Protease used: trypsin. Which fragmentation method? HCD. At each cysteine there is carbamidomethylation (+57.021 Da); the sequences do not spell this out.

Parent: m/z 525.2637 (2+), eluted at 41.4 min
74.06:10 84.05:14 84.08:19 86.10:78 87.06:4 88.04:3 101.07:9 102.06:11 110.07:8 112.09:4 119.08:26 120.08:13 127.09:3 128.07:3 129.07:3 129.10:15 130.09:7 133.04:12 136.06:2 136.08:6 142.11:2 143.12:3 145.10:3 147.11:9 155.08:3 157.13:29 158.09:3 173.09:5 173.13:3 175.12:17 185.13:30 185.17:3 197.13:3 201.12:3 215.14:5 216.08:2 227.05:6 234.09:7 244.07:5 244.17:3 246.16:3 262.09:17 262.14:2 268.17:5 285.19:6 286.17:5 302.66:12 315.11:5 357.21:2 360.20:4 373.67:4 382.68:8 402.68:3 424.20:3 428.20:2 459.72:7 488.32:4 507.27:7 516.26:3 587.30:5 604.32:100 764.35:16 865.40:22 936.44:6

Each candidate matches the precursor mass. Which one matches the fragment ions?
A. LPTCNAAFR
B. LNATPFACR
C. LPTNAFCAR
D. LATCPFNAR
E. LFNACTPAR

Which one? D, LATCPFNAR. Counting the matched b and y ions gives 2 for A, 2 for B, 3 for C, 12 for D and 3 for E.

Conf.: very strong, 99%
Peaks accounted for: immonium T at 74.06, immonium L/I at 86.10, immonium N at 87.06, immonium R-NH3 at 112.09, immonium F at 120.08, immonium C(cam) at 133.04, int(AT-CO) at 145.10, int(AT-H2O) at 155.08, a2+ at 157.13, y1-NH3+ at 158.09, int(AT) at 173.09, y1+ at 175.12, b2+ at 185.13, int(TC-CO) at 234.09, int(TC-H2O) at 244.07, y2+ at 246.16, int(TC) at 262.09, b3-H2O+ at 268.17, b3+ at 286.17, y5++ at 302.66, y3+ at 360.20, y6++ at 382.68, y7-H2O++ at 424.20, b4-H2O+ at 428.20, y8-H2O++ at 459.72, y4+ at 507.27, precursor-H2O++ at 516.26, y5-NH3+ at 587.30, y5+ at 604.32, y6+ at 764.35, y7+ at 865.40, y8+ at 936.44